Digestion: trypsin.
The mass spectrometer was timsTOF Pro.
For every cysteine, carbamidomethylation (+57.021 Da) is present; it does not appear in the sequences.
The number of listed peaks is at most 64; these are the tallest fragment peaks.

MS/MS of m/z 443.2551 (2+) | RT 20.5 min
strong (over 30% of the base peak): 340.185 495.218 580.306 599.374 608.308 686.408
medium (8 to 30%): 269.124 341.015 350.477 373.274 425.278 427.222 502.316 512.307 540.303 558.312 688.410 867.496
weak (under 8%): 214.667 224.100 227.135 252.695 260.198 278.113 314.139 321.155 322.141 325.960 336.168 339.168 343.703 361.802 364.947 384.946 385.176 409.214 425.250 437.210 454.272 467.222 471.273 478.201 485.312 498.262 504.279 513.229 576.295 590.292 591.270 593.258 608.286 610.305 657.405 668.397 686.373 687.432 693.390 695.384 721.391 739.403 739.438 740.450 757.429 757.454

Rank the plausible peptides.
#1 QASPELIK [99%]

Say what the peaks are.
y2+ +IK at 260.198, y3+ +L at 373.274, y4+ +E at 502.316, y5+ +P at 599.374, y6+ +S at 686.408, y6++ at 343.703, y7+ +A at 757.454, b5+ at 513.229, b7+ +LI at 739.403, y6-H2O+ at 668.397, y7-H2O+ at 739.438, b3-H2O+ at 269.124, b5-H2O+ at 495.218, b6-H2O+ at 608.308, b7-H2O+ at 721.391, int. PEL at 340.185

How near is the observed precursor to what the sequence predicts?
The calculated m/z equals 443.2556; accordingly, the error equals -1.2 ppm.

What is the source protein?
Cytochrome bd-type quinol oxidase, subunit 1 cydA (cydA, A0A0H3C6B6), residues 367 to 374.